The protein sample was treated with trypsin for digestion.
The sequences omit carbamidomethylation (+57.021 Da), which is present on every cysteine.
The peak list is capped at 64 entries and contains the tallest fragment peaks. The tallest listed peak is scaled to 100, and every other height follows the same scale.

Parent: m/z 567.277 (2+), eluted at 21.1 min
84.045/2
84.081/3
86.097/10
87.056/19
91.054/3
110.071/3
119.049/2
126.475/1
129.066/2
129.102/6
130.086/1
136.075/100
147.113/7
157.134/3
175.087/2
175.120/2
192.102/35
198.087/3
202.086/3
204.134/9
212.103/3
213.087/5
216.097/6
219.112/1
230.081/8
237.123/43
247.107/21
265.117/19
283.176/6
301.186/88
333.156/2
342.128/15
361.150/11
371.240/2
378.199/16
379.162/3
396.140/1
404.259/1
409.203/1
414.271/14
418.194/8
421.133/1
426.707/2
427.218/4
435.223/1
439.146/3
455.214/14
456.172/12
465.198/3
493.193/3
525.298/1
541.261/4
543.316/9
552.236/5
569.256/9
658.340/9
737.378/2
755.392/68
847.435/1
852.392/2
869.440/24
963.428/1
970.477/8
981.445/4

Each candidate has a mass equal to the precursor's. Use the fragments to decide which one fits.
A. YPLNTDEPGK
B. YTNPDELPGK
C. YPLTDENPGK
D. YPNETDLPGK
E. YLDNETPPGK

B; YTNPDELPGK.

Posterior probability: 0.99
Fragment assignments:
147.113,y1
204.134,y2
301.186,y3
414.271,y4
543.316,y5
658.340,y6
755.392,y7
378.199,y7^2
869.440,y8
435.223,y8^2
970.477,y9
265.117,b2
379.162,b3
129.102,y1-H2O
130.086,y1-NH3
283.176,y3-H2O
525.298,y5-H2O
737.378,y7-H2O
426.707,y8-NH3^2
247.107,b2-H2O
361.150,b3-H2O
237.123,a2
198.087,int. TN-H2O
212.103,int. NP
213.087,int. PD
216.097,int. TN
342.128,int. PDE
455.214,int. PDEL
456.172,int. NPDE
84.045,immonium E-H2O
84.081,immonium K-NH3
86.097,immonium L/I
87.056,immonium N
136.075,immonium Y